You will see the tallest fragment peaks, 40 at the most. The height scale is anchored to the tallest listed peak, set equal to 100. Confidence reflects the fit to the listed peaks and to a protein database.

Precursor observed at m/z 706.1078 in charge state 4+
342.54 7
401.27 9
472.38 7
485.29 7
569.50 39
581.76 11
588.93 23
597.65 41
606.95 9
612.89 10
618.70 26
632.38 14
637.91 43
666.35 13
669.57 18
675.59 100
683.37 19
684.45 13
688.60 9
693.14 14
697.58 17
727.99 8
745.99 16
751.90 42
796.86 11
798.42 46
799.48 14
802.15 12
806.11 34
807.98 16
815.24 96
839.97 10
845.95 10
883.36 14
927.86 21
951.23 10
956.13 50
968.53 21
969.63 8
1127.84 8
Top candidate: [TMT6plex]-TQAQHSSPGEMASSPQGLDNPALLR
Posterior probability: 90%
Theoretical neutral mass: 2820.4027 Da
Explained intensity: 48%
Cleavages seen: 9 of 24
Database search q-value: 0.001
From protein: Protein DDI1 homolog 2 (Ddi2, A2ADY9)
Position in protein: 115-139
Observed mass: 2820.402 Da
Order not fixed by the main ion series: T1-A12, P15-Q16, L23-R25
What each peak is:
* 342.54 = y6++
* 401.27 = y3+
* 472.38 = y4+
* 569.50 = y5+
* 597.65 = y11++
* 666.35 = y6-NH3+
* 683.37 = y6+
* 727.99 = b12++
* 798.42 = y7+
* 799.48 = y7+ isotope
* 806.11 = b14-H2O++
* 815.24 = b14++
* 927.86 = b16++
* 956.13 = b17++
* 968.53 = y9+
* 969.63 = y9+ isotope

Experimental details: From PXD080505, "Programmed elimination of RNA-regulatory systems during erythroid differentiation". Species listed for the study: Homo sapiens and Mus musculus. Cleavage enzyme: trypsin. Ions fragmented via CID. Fragment masses are of low resolution, good to about 0.5 m/z.